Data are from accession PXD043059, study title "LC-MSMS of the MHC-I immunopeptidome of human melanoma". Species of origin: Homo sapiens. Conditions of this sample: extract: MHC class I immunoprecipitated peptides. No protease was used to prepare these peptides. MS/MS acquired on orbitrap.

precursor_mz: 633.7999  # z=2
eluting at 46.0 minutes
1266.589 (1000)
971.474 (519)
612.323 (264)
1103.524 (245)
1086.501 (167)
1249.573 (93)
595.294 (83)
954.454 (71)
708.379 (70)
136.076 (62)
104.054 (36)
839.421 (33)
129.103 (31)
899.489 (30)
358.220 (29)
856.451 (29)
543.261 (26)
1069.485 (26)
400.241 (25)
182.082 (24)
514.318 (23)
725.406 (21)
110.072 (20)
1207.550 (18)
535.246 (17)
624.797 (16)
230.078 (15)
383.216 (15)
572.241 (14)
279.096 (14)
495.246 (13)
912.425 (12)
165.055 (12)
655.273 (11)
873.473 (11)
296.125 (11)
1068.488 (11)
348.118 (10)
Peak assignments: 182.082 is y1; 296.125 is y2; 655.273 is y5; 400.241 is b3; 612.323 is b5; 725.406 is b6; 856.451 is b7; 971.474 is b8; 543.261 is b9(2+); 279.096 is y2-NH3; 383.216 is b3-NH3; 595.294 is b5-NH3; 708.379 is b6-NH3; 839.421 is b7-NH3; 954.454 is b8-NH3; 1068.488 is b9-NH3; 624.797 is precursor-H2O(2+); 1266.589 is precursor; 230.078 is internal DN; 572.241 is internal PDLMD; 104.054 is imm. M; 136.076 is imm. Y
Shortlist:
* RSRPDLMDNY (99%)
Chemical formula: C52H83N17O18S
Theoretical neutral mass: 1265.5823 Da
Intensity explained: 76%
Cleavages seen: 6 of 9
Protein: Rapamycin-insensitive companion of mTOR (RICTOR, Q6R327)
Species: Homo sapiens
Measured neutral mass: 1265.585 Da